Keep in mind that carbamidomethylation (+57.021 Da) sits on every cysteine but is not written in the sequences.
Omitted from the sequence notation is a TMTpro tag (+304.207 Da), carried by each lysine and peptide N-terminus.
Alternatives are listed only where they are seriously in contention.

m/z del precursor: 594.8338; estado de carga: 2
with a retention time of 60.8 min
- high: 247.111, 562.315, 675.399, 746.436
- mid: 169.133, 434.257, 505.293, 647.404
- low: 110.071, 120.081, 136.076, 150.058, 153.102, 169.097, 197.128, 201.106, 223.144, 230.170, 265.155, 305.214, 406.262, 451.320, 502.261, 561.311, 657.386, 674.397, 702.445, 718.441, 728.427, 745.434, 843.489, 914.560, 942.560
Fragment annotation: 150.058 [y1 +M] | 247.111 [y2 +P] | 434.257 [b1 +E] | 505.293 [b2 +A] | 562.315 [b3 +G] | 675.399 [b4 +L] | 746.436 [b5 +A] | 843.489 [b6 +P] | 942.560 [b7 +V] | 657.386 [b4-H2O] | 728.427 [b5-H2O] | 406.262 [a1] | 647.404 [a4] | 718.441 [a5] | 914.560 [a7] | 169.097 [int. AP] | 169.133 [int. PV-CO] | 197.128 [int. PV] | 305.214 [whole tag]
Candidate: EAGLAPVPM, 0.99
Modified residues: only the fixed ones; Molecular formula: C47[13C]7H90N10[15N]2O15S; Precursor error: -1.2 ppm; Matched intensity: 93%; Backbone bonds with an ion: 8 of 8; Protein: Uroporphyrinogen decarboxylase (UROD, P06132); Taxon: Homo sapiens; Observed mass: 1187.653 Da; Cleavage: one end was not made by the enzyme; Order not fixed by the main ion series: none

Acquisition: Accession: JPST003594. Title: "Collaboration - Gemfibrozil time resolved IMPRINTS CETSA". Taxonomy: Homo sapiens. Protease: trypsin. Data were collected with HCD fragmentation on Q Exactive.